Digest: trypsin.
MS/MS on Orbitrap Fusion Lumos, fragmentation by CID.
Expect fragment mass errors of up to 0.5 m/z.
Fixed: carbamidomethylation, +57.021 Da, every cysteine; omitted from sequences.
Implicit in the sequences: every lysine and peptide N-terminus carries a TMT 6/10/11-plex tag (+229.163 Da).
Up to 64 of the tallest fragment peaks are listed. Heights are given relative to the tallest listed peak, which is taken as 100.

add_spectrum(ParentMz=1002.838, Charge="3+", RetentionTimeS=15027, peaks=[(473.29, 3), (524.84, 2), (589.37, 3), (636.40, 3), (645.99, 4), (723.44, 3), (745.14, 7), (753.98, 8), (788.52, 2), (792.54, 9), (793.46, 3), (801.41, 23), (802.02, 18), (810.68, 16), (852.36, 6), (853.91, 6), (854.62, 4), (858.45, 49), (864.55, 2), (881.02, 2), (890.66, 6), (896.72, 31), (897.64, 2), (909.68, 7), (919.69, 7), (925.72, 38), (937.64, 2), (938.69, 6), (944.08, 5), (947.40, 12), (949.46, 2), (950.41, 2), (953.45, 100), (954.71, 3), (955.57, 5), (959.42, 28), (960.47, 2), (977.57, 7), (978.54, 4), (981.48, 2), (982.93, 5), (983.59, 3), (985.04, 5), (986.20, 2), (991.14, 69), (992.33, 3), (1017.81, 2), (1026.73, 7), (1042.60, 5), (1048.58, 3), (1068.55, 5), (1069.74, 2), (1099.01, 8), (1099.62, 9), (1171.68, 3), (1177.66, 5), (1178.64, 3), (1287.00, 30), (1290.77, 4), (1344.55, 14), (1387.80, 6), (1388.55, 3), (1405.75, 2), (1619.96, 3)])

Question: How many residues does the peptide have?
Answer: Peptide length = 23 residues.

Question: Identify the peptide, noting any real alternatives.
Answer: TAFDEAIAELDTLSEESYKDSTL
Est. probability: 99%
Not ruled out: nothing close

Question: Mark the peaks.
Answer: b12^2 = 753.98, y5 = 792.54, y12^2 or b13-18^2 = 801.41, b13^2 = 810.68, b14^2 = 853.91, y13^2 or b19^3 = 858.45, b6 = 864.55, y6 = 955.57, b7-18 = 959.42, b7-18+i = 960.47, b7 = 977.57, b7+i = 978.54, b17^2 = 1026.73, y7 = 1042.60, b8 = 1048.58, y8 = 1171.68, b9 = 1177.66, b9+i = 1178.64, b19^2 = 1287.00, b10 = 1290.77, b20^2 = 1344.55, b11 = 1405.75, b13 = 1619.96

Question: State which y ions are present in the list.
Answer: y5, y6, y7 and y8.